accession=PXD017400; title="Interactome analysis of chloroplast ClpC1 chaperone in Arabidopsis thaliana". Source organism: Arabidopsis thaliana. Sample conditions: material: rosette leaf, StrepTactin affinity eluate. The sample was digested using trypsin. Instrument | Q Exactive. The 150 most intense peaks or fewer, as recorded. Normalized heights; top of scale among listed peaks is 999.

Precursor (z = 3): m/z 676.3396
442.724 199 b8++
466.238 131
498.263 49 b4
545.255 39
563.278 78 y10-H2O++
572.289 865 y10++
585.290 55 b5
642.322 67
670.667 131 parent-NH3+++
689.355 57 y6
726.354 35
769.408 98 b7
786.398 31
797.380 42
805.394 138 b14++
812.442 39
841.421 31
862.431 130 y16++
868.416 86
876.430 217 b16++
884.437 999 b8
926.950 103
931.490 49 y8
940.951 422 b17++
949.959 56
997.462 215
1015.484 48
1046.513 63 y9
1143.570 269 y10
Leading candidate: FRGHSLADPDELRDAAEK
How sure: firm
Mods: none | Calculated mass: 2025.9868 Da | Mass error: +5.0 ppm | Matched intensity: 81% | Backbone bonds with an ion: 11 of 17 | Neutral mass: 2025.997 Da